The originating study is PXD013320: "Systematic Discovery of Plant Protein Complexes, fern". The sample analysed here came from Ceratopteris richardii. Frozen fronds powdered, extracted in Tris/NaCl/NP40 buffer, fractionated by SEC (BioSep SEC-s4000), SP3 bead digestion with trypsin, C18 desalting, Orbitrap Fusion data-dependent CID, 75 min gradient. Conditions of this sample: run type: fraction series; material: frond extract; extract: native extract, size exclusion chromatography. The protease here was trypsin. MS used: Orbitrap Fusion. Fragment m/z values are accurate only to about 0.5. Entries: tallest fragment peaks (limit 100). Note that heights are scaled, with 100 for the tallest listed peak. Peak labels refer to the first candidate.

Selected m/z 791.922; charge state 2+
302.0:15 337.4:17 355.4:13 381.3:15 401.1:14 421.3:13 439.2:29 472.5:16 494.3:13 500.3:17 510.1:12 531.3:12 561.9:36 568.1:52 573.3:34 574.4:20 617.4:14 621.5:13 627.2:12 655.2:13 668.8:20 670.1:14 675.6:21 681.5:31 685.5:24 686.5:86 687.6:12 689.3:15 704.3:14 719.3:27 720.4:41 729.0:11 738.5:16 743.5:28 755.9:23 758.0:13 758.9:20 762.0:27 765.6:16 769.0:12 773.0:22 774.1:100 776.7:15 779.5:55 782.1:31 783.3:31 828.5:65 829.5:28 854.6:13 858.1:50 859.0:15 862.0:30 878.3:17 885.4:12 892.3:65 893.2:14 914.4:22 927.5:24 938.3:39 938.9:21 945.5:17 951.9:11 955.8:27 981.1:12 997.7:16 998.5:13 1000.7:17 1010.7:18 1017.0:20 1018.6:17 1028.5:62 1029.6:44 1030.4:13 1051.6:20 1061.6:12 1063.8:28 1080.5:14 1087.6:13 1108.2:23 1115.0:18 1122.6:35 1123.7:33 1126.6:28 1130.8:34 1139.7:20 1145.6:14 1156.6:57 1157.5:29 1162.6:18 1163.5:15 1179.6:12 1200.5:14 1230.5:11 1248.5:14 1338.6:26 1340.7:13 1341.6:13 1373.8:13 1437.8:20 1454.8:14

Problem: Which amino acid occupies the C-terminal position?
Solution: The residue is lysine (K).

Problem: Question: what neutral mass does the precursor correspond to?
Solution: 1581.829 Da; that is (m/z − 1.00728) times 2.

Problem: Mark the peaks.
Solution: y3 (439.2) | y4 (568.1) | y5 (681.5) | y6 (828.5) | y7 (927.5) | y8 (1028.5) | y9 (1156.6) | y11 (1340.7) | b9-H2O (997.7) | b10-H2O (1126.6) | parent-H2O²⁺ (783.3) | y6 isotope (829.5) | b9-H2O isotope (998.5) | y8 isotope (1029.6) | y9 isotope (1157.5) | y11 isotope (1341.6)

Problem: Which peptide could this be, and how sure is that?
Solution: ELALQTVFLEYEK
Probability correct: 99%

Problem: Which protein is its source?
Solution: Farnesyl pyrophosphate synthase (KP509_05G037300, A0A8T2UKZ0), residues 296 to 308.

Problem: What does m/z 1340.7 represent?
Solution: m/z 1340.7 is identified as y11, representing the last 11 residues (ALQTVFLEYEK), charge 1+.

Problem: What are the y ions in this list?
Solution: y3, y4, y5, y6, y7, y8, y9 and y11.